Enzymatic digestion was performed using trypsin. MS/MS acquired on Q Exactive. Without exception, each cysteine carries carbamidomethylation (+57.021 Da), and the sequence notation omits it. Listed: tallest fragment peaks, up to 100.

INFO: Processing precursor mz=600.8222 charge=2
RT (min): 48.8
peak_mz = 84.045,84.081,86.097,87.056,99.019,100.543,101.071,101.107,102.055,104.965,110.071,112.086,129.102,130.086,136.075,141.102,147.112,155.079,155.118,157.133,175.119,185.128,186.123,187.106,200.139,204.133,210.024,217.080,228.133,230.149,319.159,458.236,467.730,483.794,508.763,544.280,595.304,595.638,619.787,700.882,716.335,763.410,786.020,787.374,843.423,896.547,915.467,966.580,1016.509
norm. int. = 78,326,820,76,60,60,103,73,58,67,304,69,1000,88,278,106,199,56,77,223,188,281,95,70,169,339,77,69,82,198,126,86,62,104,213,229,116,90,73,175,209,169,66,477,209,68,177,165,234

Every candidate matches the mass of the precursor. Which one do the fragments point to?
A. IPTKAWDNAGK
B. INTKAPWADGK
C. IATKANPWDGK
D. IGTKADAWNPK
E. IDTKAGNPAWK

C. Number of matched b and y ions: 3 for A, 5 for B, 11 for C, 3 for D and 2 for E.

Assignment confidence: 99%
Identified fragments:
* 129.102 = y1-18
* 86.097 = imm. L/I
* 787.374 = y7
* 204.133 = y2
* 84.081 = imm. K-17
* 185.128 = b2
* 1016.509 = y9
* 544.280 = y10(2+)
* 157.133 = a2
* 508.763 = y9(2+)
* 716.335 = y6
* 147.112 = y1
* 230.149 = internal-TK
* 915.467 = y8
* 200.139 = internal-KA
* 319.159 = y3
* 186.123 = y2-18
* 130.086 = y1-17
* 458.236 = y8(2+)
* 87.056 = imm. N
* 101.107 = imm. K
* 187.106 = y2-17